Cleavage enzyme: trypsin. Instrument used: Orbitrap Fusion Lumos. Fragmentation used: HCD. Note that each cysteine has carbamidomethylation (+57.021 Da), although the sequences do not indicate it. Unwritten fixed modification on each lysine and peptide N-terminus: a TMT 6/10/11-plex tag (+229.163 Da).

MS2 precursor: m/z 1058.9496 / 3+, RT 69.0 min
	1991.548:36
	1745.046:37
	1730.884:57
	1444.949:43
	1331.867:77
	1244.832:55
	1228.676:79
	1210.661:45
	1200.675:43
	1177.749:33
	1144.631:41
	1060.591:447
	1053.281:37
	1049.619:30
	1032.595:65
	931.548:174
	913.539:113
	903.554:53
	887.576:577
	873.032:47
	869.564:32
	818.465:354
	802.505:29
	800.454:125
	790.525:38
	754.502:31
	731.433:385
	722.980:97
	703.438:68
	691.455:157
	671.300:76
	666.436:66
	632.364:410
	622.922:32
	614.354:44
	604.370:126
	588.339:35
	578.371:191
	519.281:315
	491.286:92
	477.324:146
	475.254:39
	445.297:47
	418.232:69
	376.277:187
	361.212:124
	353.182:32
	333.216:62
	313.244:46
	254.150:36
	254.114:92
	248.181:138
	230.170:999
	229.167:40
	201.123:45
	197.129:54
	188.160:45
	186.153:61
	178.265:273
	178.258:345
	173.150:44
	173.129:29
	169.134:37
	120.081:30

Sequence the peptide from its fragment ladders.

The precursor has m/z 1058.9496 and charge 3+, which gives a neutral mass of 3173.827 Da.

From the C-terminus, the y series, with water plus one proton (19.018) as its origin:
y1 376.277: +357.259 = K(+229.16)
y2 477.324: +101.047 = T
y3 578.371: +101.047 = T
y4 691.455: +113.084 = L/I
y5 790.525: +99.070 = V
y6 887.576: +97.051 = P
y7 1244.832: +357.256 = K(+229.16)
y8 1331.867: +87.035 = S
y9 1444.949: +113.082 = L/I
y(n) 1745.046: +300.097 = residues left unassigned
Last y -> MH+ (whole peptide): 1429.79 = residues left unassigned

b ladder (N-terminus first), start = proton (1.007):
b1 361.212: +360.205 = M with the terminal +229.16
b2 418.232: +57.020 = G
b3 519.281: +101.049 = T
b4 632.364: +113.083 = L/I
b5 731.433: +99.069 = V
b6 818.465: +87.032 = S
b7 931.548: +113.083 = L/I
b8 1060.591: +129.043 = E
b(n) 1730.884: +670.293 = residues left unassigned

The complement of y 1745.046 lies 370.20 from b 1060.591: residues left unassigned

Sequence with mass gaps: MGTLVSLE[370.20 Da][300.097 Da]LSKPVLTTK. L is written for L/I.

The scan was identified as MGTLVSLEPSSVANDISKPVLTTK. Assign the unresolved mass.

Gap 370.20 -> PSSV (370.185)
Gap 300.097 -> AND (300.107)
Its calculated mass is 3173.819 Da, and the precursor gives 3173.827.

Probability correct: 99%
Ion assignments: tag ion = 230.170 | y(6) = 887.576 | b(8) = 1060.591 | b(4) = 632.364 | b(5) = 731.433 | b(6) = 818.465 | b(3) = 519.281 | y(3) = 578.371 | y(1) = 376.277 | b(7) = 931.548 | y(4) = 691.455 | y(2) = 477.324 | a(4) = 604.370 | b(6)-18 = 800.454 | b(1) = 361.212 | b(7)-18 = 913.539 | y(9)^2 = 722.980 | a(3) = 491.286 | y(8) = 1331.867 | b(2) = 418.232 | a(5) = 703.438 | y(8)^2 = 666.436 | a(8) = 1032.595 | a(1) = 333.216 | b(15) = 1730.884 | y(7) = 1244.832 | internal-PV = 197.129 | a(7) = 903.554 | internal-SK = 445.297 | y(12)^2 = 873.032 | internal-SL = 201.123 | b(4)-18 = 614.354 | y(9) = 1444.949 | b(18)^2 = 1144.631 | y(5) = 790.525 | y(12) = 1745.046 | internal-PV-28 = 169.134 | p-17^3 = 1053.281 | y(7)^2 = 622.922 | y(6)-18 = 869.564 | y(16)-17^2 = 1049.619 | internal-SL-28 = 173.129